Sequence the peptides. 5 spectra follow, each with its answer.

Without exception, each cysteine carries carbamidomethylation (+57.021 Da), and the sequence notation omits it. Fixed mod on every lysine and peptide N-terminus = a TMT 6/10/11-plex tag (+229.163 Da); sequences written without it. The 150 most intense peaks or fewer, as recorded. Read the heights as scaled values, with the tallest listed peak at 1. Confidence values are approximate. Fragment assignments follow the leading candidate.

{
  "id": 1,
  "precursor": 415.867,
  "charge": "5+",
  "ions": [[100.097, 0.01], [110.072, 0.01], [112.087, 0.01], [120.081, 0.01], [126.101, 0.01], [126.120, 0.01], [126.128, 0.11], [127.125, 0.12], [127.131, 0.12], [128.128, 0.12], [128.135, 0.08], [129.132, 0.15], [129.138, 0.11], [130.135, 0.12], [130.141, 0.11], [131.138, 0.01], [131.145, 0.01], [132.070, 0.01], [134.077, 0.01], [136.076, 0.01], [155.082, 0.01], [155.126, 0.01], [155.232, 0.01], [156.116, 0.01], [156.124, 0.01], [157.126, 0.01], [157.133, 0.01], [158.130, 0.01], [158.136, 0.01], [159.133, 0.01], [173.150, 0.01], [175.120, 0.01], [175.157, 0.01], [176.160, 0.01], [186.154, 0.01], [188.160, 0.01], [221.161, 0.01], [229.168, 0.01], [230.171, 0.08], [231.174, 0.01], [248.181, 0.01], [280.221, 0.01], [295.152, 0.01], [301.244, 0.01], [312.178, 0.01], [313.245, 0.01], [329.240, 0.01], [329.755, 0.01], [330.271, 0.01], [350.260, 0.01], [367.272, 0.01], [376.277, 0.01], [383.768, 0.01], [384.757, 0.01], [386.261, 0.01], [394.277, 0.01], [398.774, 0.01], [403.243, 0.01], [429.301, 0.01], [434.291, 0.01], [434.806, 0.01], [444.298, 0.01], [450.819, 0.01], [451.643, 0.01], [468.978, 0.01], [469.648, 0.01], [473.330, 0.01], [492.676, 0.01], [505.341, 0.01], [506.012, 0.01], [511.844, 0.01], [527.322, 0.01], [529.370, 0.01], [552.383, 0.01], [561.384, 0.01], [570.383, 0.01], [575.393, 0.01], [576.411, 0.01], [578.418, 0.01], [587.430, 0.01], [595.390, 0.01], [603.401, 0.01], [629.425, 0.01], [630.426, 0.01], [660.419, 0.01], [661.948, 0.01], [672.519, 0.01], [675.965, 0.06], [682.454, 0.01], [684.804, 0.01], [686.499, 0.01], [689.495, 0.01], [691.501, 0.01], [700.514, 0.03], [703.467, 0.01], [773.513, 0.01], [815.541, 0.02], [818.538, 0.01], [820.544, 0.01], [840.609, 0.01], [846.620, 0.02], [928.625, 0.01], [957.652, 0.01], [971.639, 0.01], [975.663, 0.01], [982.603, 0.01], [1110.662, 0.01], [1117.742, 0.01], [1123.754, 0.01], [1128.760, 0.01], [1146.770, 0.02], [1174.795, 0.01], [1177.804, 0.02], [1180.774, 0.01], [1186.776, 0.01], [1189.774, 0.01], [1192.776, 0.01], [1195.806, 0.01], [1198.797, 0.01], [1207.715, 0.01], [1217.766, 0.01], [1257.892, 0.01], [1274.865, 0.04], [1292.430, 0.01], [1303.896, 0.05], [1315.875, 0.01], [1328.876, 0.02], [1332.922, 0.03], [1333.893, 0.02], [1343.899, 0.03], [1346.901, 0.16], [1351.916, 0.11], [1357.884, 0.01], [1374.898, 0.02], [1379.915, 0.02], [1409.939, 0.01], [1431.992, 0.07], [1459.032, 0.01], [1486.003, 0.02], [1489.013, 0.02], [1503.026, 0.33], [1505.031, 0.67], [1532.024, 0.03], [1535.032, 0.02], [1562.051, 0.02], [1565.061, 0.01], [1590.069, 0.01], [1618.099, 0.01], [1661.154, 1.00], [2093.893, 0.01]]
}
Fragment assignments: {"110.072": "imm H", "112.087": "imm R-17", "126.120": "reporter", "126.128": "reporter", "127.125": "reporter", "127.131": "reporter", "128.128": "reporter", "128.135": "reporter", "129.132": "reporter", "129.138": "reporter", "130.135": "reporter", "130.141": "reporter", "131.138": "reporter", "131.145": "reporter", "175.120": "y1", "230.171": "intact tag", "231.174": "intact tag+i", "295.152": "y2-17", "312.178": "y2", "384.757": "y4^2", "403.243": "y9^3", "434.291": "y5^2", "434.806": "b4^2", "511.844": "b6^2", "527.322": "y7^2", "587.430": "b1", "672.519": "a2", "700.514": "b2", "982.603": "y6", "1110.662": "y8", "1207.715": "y9"}
Candidate: KLPAPGADVKVHR
Probability correct: 90%
Calculated mass: 2074.2984 Da; Cleavages seen: 10 of 12; From protein: Histone-lysine N-methyltransferase EHMT1 (EHMT1, Q9H9B1); Taxon: Homo sapiens; Observed mass: 2074.299 Da; Order not shown by the fragments: P3-A4, K10-V11

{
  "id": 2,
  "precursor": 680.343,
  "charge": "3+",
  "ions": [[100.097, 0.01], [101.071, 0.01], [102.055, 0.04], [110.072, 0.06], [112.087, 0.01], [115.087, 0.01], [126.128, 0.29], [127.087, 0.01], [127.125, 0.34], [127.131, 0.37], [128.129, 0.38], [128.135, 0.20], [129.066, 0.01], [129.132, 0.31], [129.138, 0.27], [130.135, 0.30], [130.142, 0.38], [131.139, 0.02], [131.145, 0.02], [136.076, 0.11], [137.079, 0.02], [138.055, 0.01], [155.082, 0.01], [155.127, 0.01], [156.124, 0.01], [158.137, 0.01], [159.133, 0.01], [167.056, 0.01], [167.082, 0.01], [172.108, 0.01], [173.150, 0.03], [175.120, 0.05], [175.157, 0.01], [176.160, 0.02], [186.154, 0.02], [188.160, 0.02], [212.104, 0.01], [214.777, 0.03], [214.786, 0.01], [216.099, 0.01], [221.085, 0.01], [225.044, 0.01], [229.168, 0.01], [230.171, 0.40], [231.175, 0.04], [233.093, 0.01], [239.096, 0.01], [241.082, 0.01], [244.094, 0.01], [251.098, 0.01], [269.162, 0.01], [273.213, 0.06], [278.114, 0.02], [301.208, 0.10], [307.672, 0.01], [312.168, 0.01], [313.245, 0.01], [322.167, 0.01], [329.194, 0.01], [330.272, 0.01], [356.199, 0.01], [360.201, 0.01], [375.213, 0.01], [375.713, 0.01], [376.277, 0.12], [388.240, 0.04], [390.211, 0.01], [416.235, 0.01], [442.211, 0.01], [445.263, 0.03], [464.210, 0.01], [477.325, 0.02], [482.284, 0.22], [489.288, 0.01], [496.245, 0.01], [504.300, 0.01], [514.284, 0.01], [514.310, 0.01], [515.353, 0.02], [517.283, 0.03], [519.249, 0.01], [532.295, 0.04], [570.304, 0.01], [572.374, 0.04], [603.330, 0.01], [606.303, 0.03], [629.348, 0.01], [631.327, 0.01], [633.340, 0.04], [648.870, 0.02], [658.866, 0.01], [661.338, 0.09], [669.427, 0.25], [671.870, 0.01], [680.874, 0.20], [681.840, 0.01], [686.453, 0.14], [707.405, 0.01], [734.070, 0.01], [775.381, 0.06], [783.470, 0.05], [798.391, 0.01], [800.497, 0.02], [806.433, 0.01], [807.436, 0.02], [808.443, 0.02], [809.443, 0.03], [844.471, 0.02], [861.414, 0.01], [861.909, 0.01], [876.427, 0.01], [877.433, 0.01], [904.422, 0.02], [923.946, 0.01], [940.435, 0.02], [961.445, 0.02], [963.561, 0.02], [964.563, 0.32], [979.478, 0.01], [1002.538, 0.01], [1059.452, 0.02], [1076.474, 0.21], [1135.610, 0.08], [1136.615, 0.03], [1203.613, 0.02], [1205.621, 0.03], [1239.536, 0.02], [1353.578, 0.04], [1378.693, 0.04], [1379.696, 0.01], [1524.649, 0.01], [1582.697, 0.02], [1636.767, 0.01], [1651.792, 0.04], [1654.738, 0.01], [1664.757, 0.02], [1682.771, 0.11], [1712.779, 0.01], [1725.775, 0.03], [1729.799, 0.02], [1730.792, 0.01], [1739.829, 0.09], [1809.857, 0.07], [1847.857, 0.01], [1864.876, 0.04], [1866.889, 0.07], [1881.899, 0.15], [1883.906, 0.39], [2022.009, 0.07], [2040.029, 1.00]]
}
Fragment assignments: {"102.055": "imm E", "112.087": "imm R-17", "126.128": "reporter", "127.125": "reporter", "127.131": "reporter", "128.129": "reporter", "128.135": "reporter", "129.132": "reporter", "129.138": "reporter", "130.135": "reporter", "130.142": "reporter", "131.139": "reporter", "131.145": "reporter", "136.076": "imm Y", "137.079": "imm Y+i", "230.171": "intact tag", "231.175": "intact tag+i", "273.213": "a1", "301.208": "b1", "376.277": "y1", "388.240": "b2", "445.263": "b3", "482.284": "y6^2", "504.300": "a4", "514.284": "b4-18", "515.353": "y2-17", "532.295": "b4", "572.374": "y3-17", "633.340": "a5", "661.338": "b5", "669.427": "y4-17", "686.453": "y4", "775.381": "b6", "783.470": "y5-17", "800.497": "y5", "876.427": "a7", "904.422": "b7", "961.445": "b8", "963.561": "y6", "1059.452": "b9-17", "1076.474": "b9", "1135.610": "y8", "1136.615": "y8+i", "1239.536": "b10", "1353.578": "b11", "1378.693": "y10", "1379.696": "y10+i", "1651.792": "y13"}
Candidate: ASGSENEGDYNPGRK
Probability correct: 99%
Calculated mass: 2038.0121 Da; Cleavages seen: 12 of 14; From protein: DNA topoisomerase 2-beta (TOP2B, Q02880); Taxon: Homo sapiens; Observed mass: 2038.007 Da; Order not shown by the fragments: P12-R14

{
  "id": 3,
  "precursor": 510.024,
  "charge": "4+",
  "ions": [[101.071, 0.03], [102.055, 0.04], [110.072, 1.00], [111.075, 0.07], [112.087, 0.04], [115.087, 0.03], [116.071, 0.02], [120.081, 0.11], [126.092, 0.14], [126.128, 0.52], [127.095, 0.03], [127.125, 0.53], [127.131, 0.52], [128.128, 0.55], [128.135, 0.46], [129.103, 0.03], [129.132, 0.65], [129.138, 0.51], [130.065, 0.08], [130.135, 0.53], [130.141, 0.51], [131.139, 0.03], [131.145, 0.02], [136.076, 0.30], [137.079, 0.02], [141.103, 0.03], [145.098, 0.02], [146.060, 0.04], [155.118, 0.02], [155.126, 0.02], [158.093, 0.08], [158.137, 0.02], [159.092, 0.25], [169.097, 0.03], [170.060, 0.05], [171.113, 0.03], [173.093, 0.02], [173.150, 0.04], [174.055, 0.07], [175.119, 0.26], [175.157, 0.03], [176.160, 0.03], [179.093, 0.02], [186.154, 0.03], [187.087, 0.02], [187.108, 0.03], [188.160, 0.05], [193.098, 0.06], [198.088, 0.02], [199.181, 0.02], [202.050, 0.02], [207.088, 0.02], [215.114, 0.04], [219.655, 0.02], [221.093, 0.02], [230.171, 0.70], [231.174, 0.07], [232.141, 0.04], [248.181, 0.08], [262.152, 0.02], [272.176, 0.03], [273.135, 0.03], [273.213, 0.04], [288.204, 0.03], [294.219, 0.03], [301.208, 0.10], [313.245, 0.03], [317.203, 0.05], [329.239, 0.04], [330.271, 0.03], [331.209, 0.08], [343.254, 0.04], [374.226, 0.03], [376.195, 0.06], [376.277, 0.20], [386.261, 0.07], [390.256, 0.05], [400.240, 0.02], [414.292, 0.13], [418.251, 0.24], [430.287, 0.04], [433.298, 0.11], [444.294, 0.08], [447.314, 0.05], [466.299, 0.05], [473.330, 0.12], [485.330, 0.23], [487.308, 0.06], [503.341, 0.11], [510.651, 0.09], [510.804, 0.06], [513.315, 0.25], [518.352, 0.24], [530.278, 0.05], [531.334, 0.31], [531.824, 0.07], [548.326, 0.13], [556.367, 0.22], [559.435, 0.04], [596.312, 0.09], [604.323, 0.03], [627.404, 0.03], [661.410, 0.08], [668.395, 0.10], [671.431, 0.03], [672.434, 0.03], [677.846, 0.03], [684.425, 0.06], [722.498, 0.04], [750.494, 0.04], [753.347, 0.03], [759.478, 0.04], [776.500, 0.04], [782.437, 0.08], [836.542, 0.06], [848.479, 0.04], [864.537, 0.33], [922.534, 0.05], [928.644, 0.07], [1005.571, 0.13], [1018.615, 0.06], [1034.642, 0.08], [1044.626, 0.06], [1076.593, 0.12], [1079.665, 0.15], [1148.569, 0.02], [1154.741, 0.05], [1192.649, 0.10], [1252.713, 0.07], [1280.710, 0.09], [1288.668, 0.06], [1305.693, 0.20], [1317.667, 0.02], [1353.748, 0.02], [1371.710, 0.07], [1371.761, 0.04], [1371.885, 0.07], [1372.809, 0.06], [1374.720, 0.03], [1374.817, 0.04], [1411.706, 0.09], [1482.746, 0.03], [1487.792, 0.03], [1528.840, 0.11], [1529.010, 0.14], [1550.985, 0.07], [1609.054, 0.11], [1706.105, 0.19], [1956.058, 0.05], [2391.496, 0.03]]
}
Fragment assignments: {"102.055": "imm E", "110.072": "imm H", "111.075": "imm H+i", "112.087": "imm R-17", "120.081": "imm F", "126.128": "reporter", "127.125": "reporter", "127.131": "reporter", "128.128": "reporter", "128.135": "reporter", "129.132": "reporter", "129.138": "reporter", "130.135": "reporter", "130.141": "reporter", "131.139": "reporter", "131.145": "reporter", "158.093": "y1-17", "159.092": "imm W", "175.119": "y1", "230.171": "intact tag", "231.174": "intact tag+i", "317.203": "b1", "390.256": "a2", "400.240": "b2-18", "418.251": "b2", "503.341": "a3", "531.334": "b3", "668.395": "b4", "782.437": "b5", "922.534": "y5", "1005.571": "y6-64", "1305.693": "y8-64"}
Candidate: STLHNWM[Oxidation]NEFKR
Probability correct: 98%
Calculated mass: 2036.0668 Da; Cleavages seen: 7 of 11; From protein: SWI/SNF-related matrix-associated actin-dependent regulator of chromatin subfamily A member 1 (SMARCA1, P28370); Taxon: Homo sapiens; Observed mass: 2036.067 Da; Order not shown by the fragments: W6-M7, N8-K11

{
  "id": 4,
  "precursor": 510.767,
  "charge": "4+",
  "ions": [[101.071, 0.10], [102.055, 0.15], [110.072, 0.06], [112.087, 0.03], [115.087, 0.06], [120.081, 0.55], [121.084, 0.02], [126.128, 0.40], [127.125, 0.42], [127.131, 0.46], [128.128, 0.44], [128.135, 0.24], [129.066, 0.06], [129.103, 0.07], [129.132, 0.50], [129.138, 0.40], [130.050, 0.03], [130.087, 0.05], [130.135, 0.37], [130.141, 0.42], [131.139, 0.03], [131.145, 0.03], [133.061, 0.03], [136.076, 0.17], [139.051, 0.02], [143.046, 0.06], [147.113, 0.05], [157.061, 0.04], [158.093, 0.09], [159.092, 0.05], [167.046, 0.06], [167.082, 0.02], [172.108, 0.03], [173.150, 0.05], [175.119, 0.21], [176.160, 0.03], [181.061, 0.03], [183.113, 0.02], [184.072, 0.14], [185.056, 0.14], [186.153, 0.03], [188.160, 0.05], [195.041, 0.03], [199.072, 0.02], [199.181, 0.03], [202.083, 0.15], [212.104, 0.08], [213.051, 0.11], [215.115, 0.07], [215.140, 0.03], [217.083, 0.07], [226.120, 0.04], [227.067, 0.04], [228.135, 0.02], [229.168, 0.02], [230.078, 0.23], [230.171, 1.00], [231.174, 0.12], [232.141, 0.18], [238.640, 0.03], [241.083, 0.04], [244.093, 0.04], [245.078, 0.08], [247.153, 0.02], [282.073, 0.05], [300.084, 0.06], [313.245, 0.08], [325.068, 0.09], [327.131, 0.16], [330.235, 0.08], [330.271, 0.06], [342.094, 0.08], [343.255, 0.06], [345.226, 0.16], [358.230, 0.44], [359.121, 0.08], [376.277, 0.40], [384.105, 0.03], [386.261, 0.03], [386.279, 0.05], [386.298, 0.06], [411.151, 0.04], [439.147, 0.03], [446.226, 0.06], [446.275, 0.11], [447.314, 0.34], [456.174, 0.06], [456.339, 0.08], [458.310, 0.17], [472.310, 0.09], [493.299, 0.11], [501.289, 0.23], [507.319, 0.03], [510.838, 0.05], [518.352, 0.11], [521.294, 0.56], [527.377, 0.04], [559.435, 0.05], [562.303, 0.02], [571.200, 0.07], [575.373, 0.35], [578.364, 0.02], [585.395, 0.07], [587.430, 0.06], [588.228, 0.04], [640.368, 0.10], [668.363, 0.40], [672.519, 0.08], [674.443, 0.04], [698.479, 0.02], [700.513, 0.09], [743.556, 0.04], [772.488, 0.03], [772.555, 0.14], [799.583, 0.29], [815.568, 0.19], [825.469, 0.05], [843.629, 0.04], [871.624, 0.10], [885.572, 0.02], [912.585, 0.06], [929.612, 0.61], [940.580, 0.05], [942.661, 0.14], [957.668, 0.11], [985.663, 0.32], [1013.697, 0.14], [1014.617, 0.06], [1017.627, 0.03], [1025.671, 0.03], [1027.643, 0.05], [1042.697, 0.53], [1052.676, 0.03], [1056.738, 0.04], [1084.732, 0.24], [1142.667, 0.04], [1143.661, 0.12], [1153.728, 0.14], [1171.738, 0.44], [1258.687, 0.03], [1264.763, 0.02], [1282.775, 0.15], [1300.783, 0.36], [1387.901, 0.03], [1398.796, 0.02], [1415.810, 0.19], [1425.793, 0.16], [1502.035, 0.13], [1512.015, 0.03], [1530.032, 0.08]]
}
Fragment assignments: {"101.071": "imm Q", "102.055": "imm E", "120.081": "imm F", "121.084": "imm F+i", "126.128": "reporter", "127.125": "reporter", "127.131": "reporter", "128.128": "reporter", "128.135": "reporter", "129.132": "reporter", "129.138": "reporter", "130.135": "reporter", "130.141": "reporter", "131.139": "reporter", "131.145": "reporter", "136.076": "imm Y", "228.135": "internal VGA", "230.171": "intact tag", "231.174": "intact tag+i", "327.131": "internal PND", "330.235": "a1", "358.230": "b1", "359.121": "internal NDE", "376.277": "y1", "447.314": "y2", "456.174": "internal PNDE", "493.299": "a2", "518.352": "y3", "521.294": "b2", "571.200": "internal PNDED", "575.373": "y4", "640.368": "a3", "668.363": "b3", "674.443": "y5"}
Candidate: QYFPNDEDQVGAAK
Probability correct: 99%
Calculated mass: 2039.0366 Da; Cleavages seen: 8 of 13; From protein: Prolyl 4-hydroxylase subunit alpha-1 (P4HA1, P13674); Taxon: Homo sapiens; Observed mass: 2039.039 Da; Order not shown by the fragments: P4-Q9

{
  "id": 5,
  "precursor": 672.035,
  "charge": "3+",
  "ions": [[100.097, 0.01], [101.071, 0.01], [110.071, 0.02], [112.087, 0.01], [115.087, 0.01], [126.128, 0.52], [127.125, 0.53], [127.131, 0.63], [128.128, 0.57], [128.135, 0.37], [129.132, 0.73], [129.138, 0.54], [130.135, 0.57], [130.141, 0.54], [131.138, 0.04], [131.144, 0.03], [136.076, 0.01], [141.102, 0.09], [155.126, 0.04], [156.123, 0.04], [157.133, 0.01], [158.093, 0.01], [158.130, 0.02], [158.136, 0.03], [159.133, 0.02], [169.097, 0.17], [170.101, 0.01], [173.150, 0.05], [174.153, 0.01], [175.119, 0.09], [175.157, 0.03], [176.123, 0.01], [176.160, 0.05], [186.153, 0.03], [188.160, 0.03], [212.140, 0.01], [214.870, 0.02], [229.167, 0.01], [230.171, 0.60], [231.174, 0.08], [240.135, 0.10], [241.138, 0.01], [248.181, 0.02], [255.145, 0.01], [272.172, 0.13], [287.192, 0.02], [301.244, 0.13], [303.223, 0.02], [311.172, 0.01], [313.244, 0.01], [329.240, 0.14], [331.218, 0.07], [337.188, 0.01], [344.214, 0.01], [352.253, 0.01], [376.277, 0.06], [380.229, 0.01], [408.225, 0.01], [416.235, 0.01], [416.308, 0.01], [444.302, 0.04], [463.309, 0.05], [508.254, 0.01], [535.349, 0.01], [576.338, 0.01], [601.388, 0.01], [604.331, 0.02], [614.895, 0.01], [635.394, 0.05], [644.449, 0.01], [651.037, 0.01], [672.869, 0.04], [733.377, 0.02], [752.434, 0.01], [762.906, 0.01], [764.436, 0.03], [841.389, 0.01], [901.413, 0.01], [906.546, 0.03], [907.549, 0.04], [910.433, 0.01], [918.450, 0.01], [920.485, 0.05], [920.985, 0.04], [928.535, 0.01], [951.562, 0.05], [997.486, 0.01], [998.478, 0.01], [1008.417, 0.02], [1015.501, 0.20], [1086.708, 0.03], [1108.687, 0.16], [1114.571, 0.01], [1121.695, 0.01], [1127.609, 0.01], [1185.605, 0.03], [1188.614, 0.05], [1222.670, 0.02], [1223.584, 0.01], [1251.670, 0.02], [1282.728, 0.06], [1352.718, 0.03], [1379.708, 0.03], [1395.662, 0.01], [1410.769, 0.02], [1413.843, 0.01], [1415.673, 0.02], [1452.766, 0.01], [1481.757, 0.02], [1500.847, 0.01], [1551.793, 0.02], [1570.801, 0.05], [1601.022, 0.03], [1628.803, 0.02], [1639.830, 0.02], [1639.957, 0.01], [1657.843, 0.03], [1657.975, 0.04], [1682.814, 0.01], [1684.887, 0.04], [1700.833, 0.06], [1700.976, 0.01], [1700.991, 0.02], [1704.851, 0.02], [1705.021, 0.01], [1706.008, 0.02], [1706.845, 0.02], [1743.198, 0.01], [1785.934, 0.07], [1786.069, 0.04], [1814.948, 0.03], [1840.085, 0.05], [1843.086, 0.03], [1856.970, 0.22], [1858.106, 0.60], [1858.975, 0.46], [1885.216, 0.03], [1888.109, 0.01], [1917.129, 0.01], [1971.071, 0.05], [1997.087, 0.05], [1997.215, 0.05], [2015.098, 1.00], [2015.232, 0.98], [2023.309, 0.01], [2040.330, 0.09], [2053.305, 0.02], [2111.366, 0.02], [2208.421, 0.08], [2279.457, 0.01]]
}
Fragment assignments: {"126.128": "reporter", "127.125": "reporter", "127.131": "reporter", "128.128": "reporter", "128.135": "reporter", "129.132": "reporter", "129.138": "reporter", "130.135": "reporter", "130.141": "reporter", "131.138": "reporter", "131.144": "reporter", "230.171": "intact tag", "231.174": "intact tag+i", "303.223": "a1", "331.218": "b1", "376.277": "y1", "416.308": "a2", "444.302": "b2", "463.309": "y2", "576.338": "a3", "604.331": "b3", "635.394": "y4", "733.377": "b4", "764.436": "y5", "1121.695": "y6", "1379.708": "b7", "1410.769": "y8", "1551.793": "b9", "1570.801": "y9"}
Candidate: TLCECKETASK
Probability correct: 90%
Calculated mass: 2013.0843 Da; Cleavages seen: 9 of 10; From protein: E3 ubiquitin-protein ligase RNF213 (RNF213, Q63HN8); Taxon: Homo sapiens; Observed mass: 2013.083 Da; Order not shown by the fragments: T8-A9

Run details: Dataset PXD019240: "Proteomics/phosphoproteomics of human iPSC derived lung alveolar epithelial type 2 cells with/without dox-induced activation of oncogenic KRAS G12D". Derived from Homo sapiens. The protease used was trypsin. Instrument: Q Exactive HF-X. Fragment peaks have been charge-reduced to 1+ wherever their charge could be determined.